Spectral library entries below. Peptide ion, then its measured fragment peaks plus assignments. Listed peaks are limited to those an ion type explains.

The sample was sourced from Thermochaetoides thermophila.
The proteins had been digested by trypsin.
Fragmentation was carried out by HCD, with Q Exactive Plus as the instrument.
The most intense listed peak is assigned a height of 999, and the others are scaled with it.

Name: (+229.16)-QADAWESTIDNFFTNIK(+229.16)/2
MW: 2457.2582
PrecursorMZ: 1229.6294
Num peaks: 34
120.080 56 F immonium
230.169 461 tag ion
330.232 145 a1
358.228 309 b1
376.274 538 y1
401.268 87 a2
429.263 151 b2
489.357 191 y2
544.291 999 b3
603.400 268 y3
615.328 409 b4
704.446 255 y4
801.409 280 b5
851.512 238 y5
902.452 58 a6
930.453 329 b6
998.585 81 y6
999.473 65 b7-H2O
1017.478 147 b7
1095.605 85 y7-NH3
1100.510 119 b8-H2O
1112.624 316 y7
1118.522 165 b8
1220.628 137 precursor-H2O^2+
1221.127 347 precursor-NH3^2+
1227.659 199 y8
1340.730 77 y9
1346.636 170 b10
1441.803 65 y10
1460.684 79 b11
1528.804 85 y11
1529.813 98 y11 13C
1657.854 59 y12
1658.847 99 y12 13C
Assignment confidence: high